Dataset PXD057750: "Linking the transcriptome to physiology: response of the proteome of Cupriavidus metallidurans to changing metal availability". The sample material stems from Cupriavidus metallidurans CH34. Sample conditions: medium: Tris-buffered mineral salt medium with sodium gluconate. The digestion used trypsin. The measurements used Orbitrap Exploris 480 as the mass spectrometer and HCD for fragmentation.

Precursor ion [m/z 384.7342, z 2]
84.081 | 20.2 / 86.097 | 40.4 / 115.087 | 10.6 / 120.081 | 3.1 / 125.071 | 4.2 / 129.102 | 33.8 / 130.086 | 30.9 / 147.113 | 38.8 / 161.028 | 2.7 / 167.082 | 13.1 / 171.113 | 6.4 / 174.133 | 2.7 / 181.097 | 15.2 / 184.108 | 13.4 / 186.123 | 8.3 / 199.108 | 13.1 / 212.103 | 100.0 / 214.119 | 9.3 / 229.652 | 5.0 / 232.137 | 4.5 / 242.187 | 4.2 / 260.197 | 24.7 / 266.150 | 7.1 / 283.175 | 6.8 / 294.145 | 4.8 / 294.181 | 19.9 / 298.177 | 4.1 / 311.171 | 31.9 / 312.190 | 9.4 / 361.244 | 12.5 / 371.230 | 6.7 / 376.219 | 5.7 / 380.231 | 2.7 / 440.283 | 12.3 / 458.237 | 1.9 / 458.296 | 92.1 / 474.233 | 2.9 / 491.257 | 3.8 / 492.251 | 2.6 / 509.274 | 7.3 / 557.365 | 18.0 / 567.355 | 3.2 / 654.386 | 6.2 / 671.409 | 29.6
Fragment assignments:
147.113: y1
260.197: y2
361.244: y3
458.296: y4
229.652: y4^2+
557.365: y5
671.409: y6
212.103: b2
311.171: b3
509.274: b5
129.102: y1-H2O
130.086: y1-NH3
242.187: y2-H2O
440.283: y4-H2O
654.386: y6-NH3
294.145: b3-NH3
491.257: b5-H2O
184.108: a2
283.175: a3
376.219: precursor-NH3^2+
171.113: int PT-CO
181.097: int PT-H2O
186.123: int NV-CO
199.108: int PT
214.119: int NV
294.181: int PTL-H2O
298.177: int VPT
312.190: int PTL
84.081: imm(K-NH3)
86.097: imm(L/I)
Interpretation: PNVPTLK, highly likely or PNVPTIK, less likely
I/L variants: identical fragment masses.
Chemical formula: C35H61N9O10
Monoisotopic mass: 767.4541 Da
Precursor error: -0.4 ppm
Intensity explained: 90%
Cleavages seen: 6 of 6
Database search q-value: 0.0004
Protein: Extra-cytoplasmic solute receptor, conserved protein UPF0065 (bug, Q1LF74)
Organism: Cupriavidus metallidurans
Measured neutral mass: 767.454 Da
Peptide ends: one end was not made by the enzyme